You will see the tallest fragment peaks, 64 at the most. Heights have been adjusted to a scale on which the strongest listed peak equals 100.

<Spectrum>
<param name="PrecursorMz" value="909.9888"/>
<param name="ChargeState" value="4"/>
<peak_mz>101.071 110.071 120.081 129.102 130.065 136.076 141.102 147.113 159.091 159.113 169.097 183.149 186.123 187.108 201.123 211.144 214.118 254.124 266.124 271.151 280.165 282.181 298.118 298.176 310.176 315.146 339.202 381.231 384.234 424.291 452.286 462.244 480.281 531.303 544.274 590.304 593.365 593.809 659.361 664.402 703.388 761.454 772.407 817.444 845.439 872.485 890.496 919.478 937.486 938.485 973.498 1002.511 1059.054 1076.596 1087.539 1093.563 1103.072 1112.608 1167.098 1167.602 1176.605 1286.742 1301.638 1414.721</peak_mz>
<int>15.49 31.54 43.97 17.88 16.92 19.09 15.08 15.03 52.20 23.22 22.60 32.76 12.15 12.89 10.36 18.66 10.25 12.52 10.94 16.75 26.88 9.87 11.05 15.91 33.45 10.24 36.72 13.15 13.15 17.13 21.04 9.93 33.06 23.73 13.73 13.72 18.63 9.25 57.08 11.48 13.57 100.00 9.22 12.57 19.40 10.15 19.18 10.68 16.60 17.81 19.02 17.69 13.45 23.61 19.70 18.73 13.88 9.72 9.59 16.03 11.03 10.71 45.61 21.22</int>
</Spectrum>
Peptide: NRIFQWQNVDLPGGLHQLSFPLSVEPALGIYK - 99%
Mods: none | Formula: C170H258N44O45 | Backbone bonds with an ion: 22 of 31 | Neutral mass: 3635.926 Da | Residues the ladder does not order: N1-R2, P12-H16, S19-F20, P21-L22, S23-V24, G29-I30
Ions assigned:
mz,ion
147.113,y1 +K
310.176,y2 +Y
480.281,y4 +GI
593.365,y5 +L
664.402,y6 +A
761.454,y7 +P
381.231,y7^2
890.496,y8 +E
1076.596,y10 +SV
1286.742,y12 +PL
271.151,b2 +NR
384.234,b3 +I
531.303,b4 +F
659.361,b5 +Q
845.439,b6 +W
973.498,b7 +Q
1087.539,b8 +N
544.274,b8^2
593.809,b9^2 +V
1301.638,b10 +D
1414.721,b11 +L
938.485,b16^2
1002.511,b17^2 +Q
1059.054,b18^2 +L
129.102,y1-H2O
872.485,y8-H2O
254.124,b2-NH3
1093.563,b19-H2O^2
1167.098,b20-H2O^2
817.444,a6
141.102,int PA-CO
159.113,int SV-CO
169.097,int PA
183.149,int LP-CO
186.123,int NV-CO
187.108,int SV
201.123,int LS
211.144,int LP
214.118,int NV
266.124,int HQ
280.165,int PLS-H2O
282.181,int PAL
298.176,int PLS
315.146,int QW
339.202,int PALG
452.286,int PALGI
462.244,int PGGLH
590.304,int PGGLHQ
101.071,Imm-Q
110.071,Imm-H
120.081,Imm-F
136.076,Imm-Y
159.091,Imm-W
1167.602,b20-H2O^2 M+1

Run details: Sample organism: Rattus norvegicus. The study defines the protein composition of scent marks deposited by female rats and compares it with voided urine and clitoral gland extracts to identify the tissue origin of scent proteins. Samples come from Brown Norway and Wistar Han laboratory females and from wild-caught females, and were analysed by label-free quantitative proteomics. Conditions of this sample: method: nanoLC-MS/MS, data-dependent acquisition, label-free. Enzyme used for proteolysis: trypsin.